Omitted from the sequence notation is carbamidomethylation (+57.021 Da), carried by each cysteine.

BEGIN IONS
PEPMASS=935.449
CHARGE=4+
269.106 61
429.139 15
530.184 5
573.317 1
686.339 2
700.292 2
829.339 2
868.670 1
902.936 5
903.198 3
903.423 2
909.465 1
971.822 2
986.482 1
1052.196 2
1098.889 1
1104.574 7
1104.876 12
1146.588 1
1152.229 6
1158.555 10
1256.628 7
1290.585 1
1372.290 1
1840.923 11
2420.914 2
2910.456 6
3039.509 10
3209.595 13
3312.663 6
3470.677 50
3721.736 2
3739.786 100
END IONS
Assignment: MHCTGLEGEGIKEIVEDARIEDRNHFEAMVPR (90%)
Modified residues: only the fixed ones; Calculated monoisotopic mass: 3737.7712 Da; Bonds covered: 10 of 31; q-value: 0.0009; Protein: Ferritin, Dps family protein (dps3, A0A060HM71); Residues: 55-86; Species: Nitrososphaera viennensis; Order taken from the database: M1-H2, G5-L6, G8-D17, A18-E21, R23-N24, H25-E27, A28-R32
Identified fragments: b2 at 269.11 | b3 at 429.14 | b4 at 530.18 | y5 at 573.32 | y11(2+) at 686.34 | b6 at 700.29 | b7 at 829.34 | y8 at 986.48 | y10 at 1256.63 | y15 at 1840.92 | y25 at 2910.46 | y26 at 3039.51 | y28 at 3209.60 | y30 at 3470.68

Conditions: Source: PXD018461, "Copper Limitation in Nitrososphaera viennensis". organism=Nitrososphaera viennensis EN76. Conditions of this sample: strain: EN76; material: cells; treatment: copper limitation (TETA chelator); time: 13 days; extract: TRIzol protein extract. Cleaved with trypsin. The instrument used was Q Exactive Plus. Fragments with a clear isotope pattern were recalculated as singly charged ions.